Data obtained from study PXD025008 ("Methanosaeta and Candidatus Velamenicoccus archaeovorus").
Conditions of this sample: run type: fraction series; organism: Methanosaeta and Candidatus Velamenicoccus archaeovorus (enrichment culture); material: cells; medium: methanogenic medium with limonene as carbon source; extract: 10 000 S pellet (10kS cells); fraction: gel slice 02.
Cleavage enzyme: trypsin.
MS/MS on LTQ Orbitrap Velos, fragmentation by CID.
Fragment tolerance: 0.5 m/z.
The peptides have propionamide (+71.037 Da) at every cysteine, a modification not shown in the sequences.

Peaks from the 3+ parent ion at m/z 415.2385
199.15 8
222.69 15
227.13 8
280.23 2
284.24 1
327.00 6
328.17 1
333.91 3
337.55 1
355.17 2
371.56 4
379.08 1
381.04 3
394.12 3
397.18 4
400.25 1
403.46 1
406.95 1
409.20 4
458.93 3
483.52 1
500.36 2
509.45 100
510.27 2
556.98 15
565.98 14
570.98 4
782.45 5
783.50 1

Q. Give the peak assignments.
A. 509.45 (y8^2), 556.98 (y9-H2O^2), 222.69 (y3^2), 565.98 (y9^2), 199.15 (a2), 227.13 (b2), 782.45 (b7-H2O), 458.93 (y7^2), 394.12 (y6^2), 500.36 (y8-H2O^2), 280.23 (y4^2), 783.50 (b7-H2O isotope)

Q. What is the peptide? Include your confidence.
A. ILTELDDLRR
Probability correct: 99%
Close rivals: nothing close

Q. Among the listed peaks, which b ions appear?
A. b2.

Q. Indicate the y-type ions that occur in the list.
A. y3, y4, y6, y7, y8 and y9.

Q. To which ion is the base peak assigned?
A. What appears at m/z 509.45 is y8^2, namely the last 8 residues (TELDDLRR), charge 2+.